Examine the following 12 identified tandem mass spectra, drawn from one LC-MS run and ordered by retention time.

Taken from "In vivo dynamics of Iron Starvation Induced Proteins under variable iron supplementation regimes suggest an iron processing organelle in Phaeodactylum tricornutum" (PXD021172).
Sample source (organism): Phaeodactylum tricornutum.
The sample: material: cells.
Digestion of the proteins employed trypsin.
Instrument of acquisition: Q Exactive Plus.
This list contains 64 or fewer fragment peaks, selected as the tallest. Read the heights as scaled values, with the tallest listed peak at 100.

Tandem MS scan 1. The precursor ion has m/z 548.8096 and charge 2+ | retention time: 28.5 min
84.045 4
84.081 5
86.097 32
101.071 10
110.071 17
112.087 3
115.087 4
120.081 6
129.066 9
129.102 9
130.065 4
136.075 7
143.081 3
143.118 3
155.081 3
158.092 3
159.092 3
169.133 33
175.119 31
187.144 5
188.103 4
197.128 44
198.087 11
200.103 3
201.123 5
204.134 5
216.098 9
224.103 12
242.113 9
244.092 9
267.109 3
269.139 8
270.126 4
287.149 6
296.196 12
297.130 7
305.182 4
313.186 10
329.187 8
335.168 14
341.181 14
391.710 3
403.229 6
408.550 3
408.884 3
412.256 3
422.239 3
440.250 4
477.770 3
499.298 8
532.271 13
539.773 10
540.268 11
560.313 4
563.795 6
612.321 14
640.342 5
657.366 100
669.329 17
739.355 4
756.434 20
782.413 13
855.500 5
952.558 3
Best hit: GSPVVPGSLQR (very strong, 99%)
Precursor error: +0.9 ppm | Organism: Phaeodactylum tricornutum
Ion assignments: 657.366: y6, 86.097: imm(L/I), 175.119: y1, 756.434: y7, 341.181: b4, 224.103: b3-H2O, 296.196: PVV internal, 313.186: a4, 101.071: imm(Q), 242.113: b3, 329.187: y6 2+, 640.342: y6-NH3, 855.500: y8, 84.045: imm(Q-NH3), 560.313: y5, 440.250: b5, 412.256: a5, 112.087: imm(R-NH3), 158.092: y1-NH3, 422.239: b5-H2O, 952.558: y9

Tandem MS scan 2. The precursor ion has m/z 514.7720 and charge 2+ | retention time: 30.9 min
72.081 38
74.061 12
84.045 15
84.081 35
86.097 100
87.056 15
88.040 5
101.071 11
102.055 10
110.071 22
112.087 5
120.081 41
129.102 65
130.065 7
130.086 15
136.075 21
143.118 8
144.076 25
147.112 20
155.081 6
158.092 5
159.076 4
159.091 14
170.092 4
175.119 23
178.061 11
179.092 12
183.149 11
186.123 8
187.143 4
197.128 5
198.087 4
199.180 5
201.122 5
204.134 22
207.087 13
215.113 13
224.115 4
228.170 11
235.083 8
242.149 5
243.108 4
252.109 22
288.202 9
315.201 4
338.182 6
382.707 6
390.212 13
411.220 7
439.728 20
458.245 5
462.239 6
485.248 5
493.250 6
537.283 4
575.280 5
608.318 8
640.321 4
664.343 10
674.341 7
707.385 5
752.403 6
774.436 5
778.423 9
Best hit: SGPIVGDDLR (strong, 90%)
Precursor error: -0.4 ppm | Organism: Phaeodactylum tricornutum
Ion assignments: 86.097: imm(L/I), 72.081: imm(V), 175.119: y1, 288.202: y2, 674.341: y6, 158.092: y1-NH3, 88.040: imm(D), 575.280: y5, 112.087: imm(R-NH3)

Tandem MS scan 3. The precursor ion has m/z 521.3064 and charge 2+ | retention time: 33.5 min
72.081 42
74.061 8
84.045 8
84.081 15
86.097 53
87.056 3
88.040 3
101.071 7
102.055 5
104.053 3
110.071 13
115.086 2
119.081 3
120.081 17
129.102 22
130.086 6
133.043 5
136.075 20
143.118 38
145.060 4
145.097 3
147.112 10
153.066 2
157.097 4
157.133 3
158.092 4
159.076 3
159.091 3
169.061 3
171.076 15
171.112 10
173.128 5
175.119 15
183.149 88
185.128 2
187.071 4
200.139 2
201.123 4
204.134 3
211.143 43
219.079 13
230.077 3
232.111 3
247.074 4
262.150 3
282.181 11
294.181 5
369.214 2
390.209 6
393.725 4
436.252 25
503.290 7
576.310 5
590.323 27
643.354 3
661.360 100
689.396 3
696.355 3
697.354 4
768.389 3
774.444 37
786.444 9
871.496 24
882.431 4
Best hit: GVVPLTNVSR (very strong, 99%)
Precursor error: +0.4 ppm | Organism: Phaeodactylum tricornutum
Ion assignments: 86.097: imm(L/I), 72.081: imm(V), 129.102: a2, 175.119: y1, 786.444: y7, 74.061: imm(T), 576.310: y5, 157.097: b2, 158.092: y1-NH3, 393.725: y7 2+, 262.150: y2, 689.396: y6, 87.056: imm(N)

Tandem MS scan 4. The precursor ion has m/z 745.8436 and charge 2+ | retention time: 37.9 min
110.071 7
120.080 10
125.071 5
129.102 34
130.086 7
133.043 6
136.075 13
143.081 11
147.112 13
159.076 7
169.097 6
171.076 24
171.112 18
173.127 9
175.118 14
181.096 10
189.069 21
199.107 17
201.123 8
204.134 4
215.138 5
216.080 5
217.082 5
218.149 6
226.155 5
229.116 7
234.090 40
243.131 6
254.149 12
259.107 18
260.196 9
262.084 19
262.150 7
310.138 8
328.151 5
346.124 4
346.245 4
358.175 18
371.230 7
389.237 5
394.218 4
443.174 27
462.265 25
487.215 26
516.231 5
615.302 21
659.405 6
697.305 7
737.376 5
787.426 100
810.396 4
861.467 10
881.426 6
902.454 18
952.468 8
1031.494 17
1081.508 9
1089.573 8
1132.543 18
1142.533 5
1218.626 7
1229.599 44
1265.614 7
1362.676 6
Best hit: C[Carbamidomethyl]TPTEDPLDTVSR (very strong, 99%)
Precursor error: +0.5 ppm
Ion assignments: 787.426: y7, 1229.599: y11, 234.090: a2, 443.174: PTED internal, 462.265: y4, 615.302: y11 2+, 262.084: b2, 1132.543: y10, 171.112: TP-CO internal, 902.454: y8, 1031.494: y9, 199.107: TP internal, 175.118: y1, 181.096: TP-H2O internal, 173.127: TV-CO internal, 310.138: PTE-H2O internal, 201.123: TV internal, 229.116: LD internal, 262.150: y2, 133.043: a1, 217.082: DT internal, 328.151: PTE internal, 346.124: TED internal, 394.218: y7 2+

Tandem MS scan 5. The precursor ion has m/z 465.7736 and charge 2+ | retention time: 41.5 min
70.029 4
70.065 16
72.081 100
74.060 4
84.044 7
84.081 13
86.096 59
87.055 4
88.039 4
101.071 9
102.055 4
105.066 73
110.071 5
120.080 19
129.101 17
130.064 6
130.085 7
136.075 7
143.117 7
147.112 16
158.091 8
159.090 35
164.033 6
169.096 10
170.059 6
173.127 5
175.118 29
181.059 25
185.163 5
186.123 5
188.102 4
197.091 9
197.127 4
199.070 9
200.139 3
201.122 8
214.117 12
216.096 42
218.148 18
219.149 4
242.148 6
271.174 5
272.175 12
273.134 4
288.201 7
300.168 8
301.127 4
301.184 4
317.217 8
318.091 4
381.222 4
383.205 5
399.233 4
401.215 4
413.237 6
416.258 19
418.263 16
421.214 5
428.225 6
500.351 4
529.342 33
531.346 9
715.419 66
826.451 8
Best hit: VNWITVAK (very strong, 99%)
Precursor error: -0.9 ppm | Organism: Phaeodactylum tricornutum
Ion assignments: 72.081: imm(V), 86.096: imm(L/I), 159.090: imm(W), 218.148: y2, 129.101: y1-H2O, 418.263: y4, 147.112: y1, 84.081: imm(K-NH3), 214.117: b2, 197.091: b2-NH3, 531.346: y5, 317.217: y3, 201.122: y2-NH3, 130.085: y1-NH3, 383.205: WIT-H2O internal, 186.123: a2, 401.215: WIT internal, 87.055: imm(N), 74.060: imm(T), 200.139: y2-H2O

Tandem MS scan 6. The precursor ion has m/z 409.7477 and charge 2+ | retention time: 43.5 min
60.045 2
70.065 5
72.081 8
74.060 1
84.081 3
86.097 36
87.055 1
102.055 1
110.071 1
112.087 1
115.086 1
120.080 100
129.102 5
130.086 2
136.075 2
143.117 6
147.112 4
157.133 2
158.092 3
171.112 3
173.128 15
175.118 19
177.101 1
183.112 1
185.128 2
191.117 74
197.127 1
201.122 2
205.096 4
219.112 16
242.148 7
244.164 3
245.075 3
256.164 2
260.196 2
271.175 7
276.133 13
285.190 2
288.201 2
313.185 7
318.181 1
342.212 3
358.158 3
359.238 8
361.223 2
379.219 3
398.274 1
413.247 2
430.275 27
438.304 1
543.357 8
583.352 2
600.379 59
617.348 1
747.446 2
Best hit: AFGLAAIR (very strong, 99%)
Precursor error: -0.2 ppm | Organism: Phaeodactylum tricornutum
Ion assignments: 120.080: imm(F), 191.117: a2, 600.379: y6, 86.097: imm(L/I), 430.275: y4, 175.118: y1, 219.112: b2, 276.133: b3, 543.357: y5, 359.238: y3, 271.175: y2-NH3, 242.148: GLA internal, 313.185: GLAA internal, 143.117: GL-CO internal, 205.096: FG internal, 158.092: y1-NH3, 171.112: GL internal, 342.212: y3-NH3, 185.128: LA internal, 157.133: LA-CO internal, 288.201: y2, 413.247: y4-NH3, 747.446: y7, 583.352: y6-NH3, 256.164: LAA internal, 177.101: FG-CO internal, 112.087: imm(R-NH3), 318.181: FGL internal

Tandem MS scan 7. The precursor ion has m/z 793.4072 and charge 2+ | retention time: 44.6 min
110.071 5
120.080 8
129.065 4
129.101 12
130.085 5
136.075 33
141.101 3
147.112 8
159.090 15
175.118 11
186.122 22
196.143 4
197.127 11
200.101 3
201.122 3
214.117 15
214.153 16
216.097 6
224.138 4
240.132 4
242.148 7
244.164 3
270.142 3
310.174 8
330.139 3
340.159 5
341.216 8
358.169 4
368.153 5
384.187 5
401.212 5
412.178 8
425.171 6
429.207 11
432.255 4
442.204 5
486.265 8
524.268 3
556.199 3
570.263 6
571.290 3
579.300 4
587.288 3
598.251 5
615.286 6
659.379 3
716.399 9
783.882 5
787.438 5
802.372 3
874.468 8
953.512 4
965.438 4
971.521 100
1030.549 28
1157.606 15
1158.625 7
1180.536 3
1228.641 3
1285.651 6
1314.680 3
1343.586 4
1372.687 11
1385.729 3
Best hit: NVSGAWPSAGGAVGSIR (very strong, 99%)
Precursor error: -0.6 ppm | Organism: Phaeodactylum tricornutum
Ion assignments: 971.521: y11, 186.122: a2, 159.090: imm(W), 1157.606: y12, 214.117: b2, 1372.687: y15, 175.118: y1, 429.207: b5, 716.399: y8, 412.178: b5-NH3, 874.468: y10, 486.265: y11 2+, 1285.651: y14, 615.286: b6, 216.097: SGA internal, 787.438: y9, 340.159: b4-H2O, 401.212: a5, 442.204: AWPS internal, 579.300: y12 2+, 129.065: GA internal, 953.512: y11-H2O, 432.255: y4, 358.169: b4, 201.122: SI internal, 1228.641: y13, 659.379: y7, 587.288: a6

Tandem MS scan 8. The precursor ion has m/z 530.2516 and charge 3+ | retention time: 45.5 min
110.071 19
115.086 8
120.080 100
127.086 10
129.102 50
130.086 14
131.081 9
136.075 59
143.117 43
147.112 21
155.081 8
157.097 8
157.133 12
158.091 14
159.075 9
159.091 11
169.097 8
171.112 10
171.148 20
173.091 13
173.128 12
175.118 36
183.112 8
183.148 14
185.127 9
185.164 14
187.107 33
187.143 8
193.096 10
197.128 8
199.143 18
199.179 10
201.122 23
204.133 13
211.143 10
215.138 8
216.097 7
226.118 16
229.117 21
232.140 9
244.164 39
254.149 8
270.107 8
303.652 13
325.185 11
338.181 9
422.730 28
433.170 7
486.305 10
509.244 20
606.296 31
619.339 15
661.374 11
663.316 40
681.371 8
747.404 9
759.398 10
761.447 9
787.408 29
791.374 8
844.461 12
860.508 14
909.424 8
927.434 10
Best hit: IDATYFSQGPGNYR (very strong, 99%)
Precursor error: +0.8 ppm | Organism: Phaeodactylum tricornutum
Ion assignments: 120.080: imm(F), 136.075: imm(Y), 663.316: y6, 175.118: y1, 606.296: y5, 201.122: a2, 229.117: b2, 509.244: y4, 158.091: y1-NH3, 303.652: y5 2+, 338.181: y2, 791.374: y7

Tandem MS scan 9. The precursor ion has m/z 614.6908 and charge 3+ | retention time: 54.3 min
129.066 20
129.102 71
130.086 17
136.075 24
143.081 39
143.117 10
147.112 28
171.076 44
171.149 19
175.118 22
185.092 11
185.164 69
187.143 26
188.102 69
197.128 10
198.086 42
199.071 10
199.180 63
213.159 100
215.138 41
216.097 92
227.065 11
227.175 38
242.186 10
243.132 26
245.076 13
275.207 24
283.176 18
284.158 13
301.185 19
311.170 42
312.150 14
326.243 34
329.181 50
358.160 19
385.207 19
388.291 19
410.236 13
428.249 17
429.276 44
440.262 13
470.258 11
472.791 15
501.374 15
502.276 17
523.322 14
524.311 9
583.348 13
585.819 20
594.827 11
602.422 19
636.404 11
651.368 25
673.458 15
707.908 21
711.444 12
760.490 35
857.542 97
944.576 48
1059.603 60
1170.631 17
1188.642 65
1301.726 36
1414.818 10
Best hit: NTLVLLEDSPSATLLKK (very strong, 99%)
Precursor error: -0.2 ppm | Organism: Phaeodactylum tricornutum
Ion assignments: 213.159: LV internal, 857.542: y8, 216.097: b2, 129.102: y1-H2O, 185.164: LV-CO internal, 188.102: a2, 1188.642: y11, 199.180: LL-CO internal, 1059.603: y10, 329.181: b3, 944.576: y9, 429.276: y8 2+, 198.086: b2-H2O, 311.170: b3-H2O, 215.138: TL internal, 227.175: LL internal, 1301.726: y12, 760.490: y7, 326.243: LVL internal, 147.112: y1, 187.143: TL-CO internal, 243.132: LE internal, 651.368: y12 2+, 275.207: y2, 707.908: y13 2+, 585.819: y11-H2O 2+, 602.422: y5, 358.160: LED internal, 388.291: y3, 301.185: a3, 130.086: y1-NH3, 1170.631: y11-H2O, 428.249: b4, 501.374: y4, 472.791: y9 2+, 673.458: y6, 523.322: b5-H2O, 583.348: PSATLL internal, 410.236: b4-H2O, 245.076: ED internal, 227.065: ED-H2O internal, 594.827: y11 2+, 470.258: PSATL internal, 185.092: SP internal, 636.404: b6-H2O, 197.128: TL-H2O internal, 242.186: LK internal, 1414.818: y13, 199.071: b2-NH3, 524.311: b5-NH3

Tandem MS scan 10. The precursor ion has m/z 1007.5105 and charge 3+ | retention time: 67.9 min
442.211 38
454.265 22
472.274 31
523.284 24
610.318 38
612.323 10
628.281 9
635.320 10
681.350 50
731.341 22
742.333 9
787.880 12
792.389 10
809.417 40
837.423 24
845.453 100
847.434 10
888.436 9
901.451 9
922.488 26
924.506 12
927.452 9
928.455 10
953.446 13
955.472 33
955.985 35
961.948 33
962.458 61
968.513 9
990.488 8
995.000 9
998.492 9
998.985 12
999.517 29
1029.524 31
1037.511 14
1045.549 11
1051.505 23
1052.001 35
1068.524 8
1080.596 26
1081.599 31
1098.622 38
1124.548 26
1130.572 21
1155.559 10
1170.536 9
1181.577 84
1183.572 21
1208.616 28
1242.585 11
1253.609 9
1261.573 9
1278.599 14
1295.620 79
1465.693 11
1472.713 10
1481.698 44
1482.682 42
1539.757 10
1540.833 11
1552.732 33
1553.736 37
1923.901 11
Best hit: IGSTIIAQSAGVPC[Carbamidomethyl]IAWNGSDIQASYNVK (strong, 90%)
Precursor error: +0.8 ppm | Organism: Phaeodactylum tricornutum
Ion assignments: 1181.577: y11, 1295.620: y12, 962.458: y17 2+ isotope, 681.350: y6, 1481.698: y13, 809.417: y7, 1098.622: b12, 442.211: PC[Carbamidomethyl]IA internal, 610.318: y5, 1553.736: y14 isotope, 1552.732: y14, 961.948: y17 2+, 472.274: b5, 1081.599: b12-NH3, 1124.548: y10, 1080.596: b12-H2O, 922.488: y8, 523.284: y4, 454.265: b5-H2O, 1037.511: y9, 1278.599: y12-NH3, 953.446: y17-NH3 2+, 924.506: b10-H2O, 792.389: y7-NH3, 742.333: PC[Carbamidomethyl]IAWN internal

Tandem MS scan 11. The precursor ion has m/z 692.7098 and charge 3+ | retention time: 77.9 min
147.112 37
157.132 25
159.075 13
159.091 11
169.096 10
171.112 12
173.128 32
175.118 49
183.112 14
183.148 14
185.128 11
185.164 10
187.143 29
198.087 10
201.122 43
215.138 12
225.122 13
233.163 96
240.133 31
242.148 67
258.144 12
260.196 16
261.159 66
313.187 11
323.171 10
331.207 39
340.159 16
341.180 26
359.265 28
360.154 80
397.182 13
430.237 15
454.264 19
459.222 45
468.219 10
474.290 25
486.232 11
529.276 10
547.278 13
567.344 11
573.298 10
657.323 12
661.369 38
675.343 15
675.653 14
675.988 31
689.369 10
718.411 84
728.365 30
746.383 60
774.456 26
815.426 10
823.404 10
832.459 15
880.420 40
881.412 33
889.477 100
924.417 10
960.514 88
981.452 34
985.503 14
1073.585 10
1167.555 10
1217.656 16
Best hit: FLAGSAAGAIGSIAGNPFDVLK (very strong, 99%)
Precursor error: +1.2 ppm | Organism: Phaeodactylum tricornutum
Ion assignments: 889.477: y8, 233.163: a2, 960.514: y9, 718.411: y6, 360.154: PFD internal, 242.148: LAG internal, 261.159: b2, 746.383: b9, 459.222: PFDV internal, 201.122: SI internal, 147.112: y1, 173.128: SI-CO internal, 240.133: IGS-H2O internal, 728.365: b9-H2O, 359.265: y3, 474.290: y4, 157.132: LA-CO internal, 340.159: AGNP internal, 260.196: y2, 1217.656: y12, 675.343: b8, 832.459: y7, 985.503: b12-H2O, 183.112: SI-H2O internal, 159.075: SA internal, 547.278: b6, 258.144: IGS internal, 171.112: IG internal, 185.128: LA internal, 313.187: AGAI internal, 529.276: b6-H2O, 1073.585: y10, 815.426: y7-NH3

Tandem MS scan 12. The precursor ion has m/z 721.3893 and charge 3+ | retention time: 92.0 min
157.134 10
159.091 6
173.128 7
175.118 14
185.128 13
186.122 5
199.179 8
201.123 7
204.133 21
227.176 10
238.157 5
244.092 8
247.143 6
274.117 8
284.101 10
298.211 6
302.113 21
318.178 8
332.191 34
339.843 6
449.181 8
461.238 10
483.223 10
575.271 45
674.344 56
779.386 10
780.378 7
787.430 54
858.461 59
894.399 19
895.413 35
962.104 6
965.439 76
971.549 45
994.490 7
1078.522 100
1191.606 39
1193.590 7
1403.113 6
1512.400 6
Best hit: KGLMDAYDALILAIVNEGAGK (very strong, 99%)
Precursor error: +0.4 ppm | Organism: Phaeodactylum tricornutum
Ion assignments: 1078.522: b10, 965.439: b9, 858.461: y9, 674.344: y7, 787.430: y8, 971.549: y10, 575.271: y6, 1191.606: b11, 332.191: y4, 204.133: y2, 894.399: b8, 185.128: AL internal, 483.223: b9 2+, 227.176: LI internal, 157.134: AL-CO internal, 461.238: y5, 244.092: NE internal, 199.179: LI-CO internal, 298.211: ALI internal, 186.122: b2